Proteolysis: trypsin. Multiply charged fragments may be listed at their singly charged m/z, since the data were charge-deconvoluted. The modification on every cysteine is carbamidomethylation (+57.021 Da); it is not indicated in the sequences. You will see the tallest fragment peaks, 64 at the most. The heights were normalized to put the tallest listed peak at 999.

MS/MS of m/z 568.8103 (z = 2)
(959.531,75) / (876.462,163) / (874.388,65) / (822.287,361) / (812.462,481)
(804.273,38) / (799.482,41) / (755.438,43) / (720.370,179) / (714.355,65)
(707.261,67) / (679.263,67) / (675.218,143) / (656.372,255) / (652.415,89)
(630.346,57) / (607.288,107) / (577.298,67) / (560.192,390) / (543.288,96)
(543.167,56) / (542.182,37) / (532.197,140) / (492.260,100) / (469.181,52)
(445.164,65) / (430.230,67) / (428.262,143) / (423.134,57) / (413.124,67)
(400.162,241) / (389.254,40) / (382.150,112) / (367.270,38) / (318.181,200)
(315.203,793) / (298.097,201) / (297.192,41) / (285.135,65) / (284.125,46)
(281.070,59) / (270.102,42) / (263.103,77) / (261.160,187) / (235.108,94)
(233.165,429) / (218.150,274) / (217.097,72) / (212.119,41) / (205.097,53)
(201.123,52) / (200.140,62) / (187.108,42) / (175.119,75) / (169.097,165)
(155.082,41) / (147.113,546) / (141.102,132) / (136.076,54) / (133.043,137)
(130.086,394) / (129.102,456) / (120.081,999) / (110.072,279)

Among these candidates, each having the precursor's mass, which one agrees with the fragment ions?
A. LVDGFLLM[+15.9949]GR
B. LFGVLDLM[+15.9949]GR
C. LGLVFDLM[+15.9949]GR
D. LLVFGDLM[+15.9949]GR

It is B, LFGVLDLM[+15.9949]GR. Matching b and y ions: 2 for A, 7 for B, 3 for C and 3 for D.

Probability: 0.99
Explained peaks:
- imm(F), 120.081
- y1, 175.119
- a2, 233.165
- b2, 261.160
- b3, 318.181
- y4-64, 428.262
- y4, 492.260
- y5-64, 543.288
- y5, 607.288
- y6-64, 656.372
- y6, 720.370
- y7-64, 755.438
- y8-64, 812.462
- y8, 876.462
- y9-64, 959.531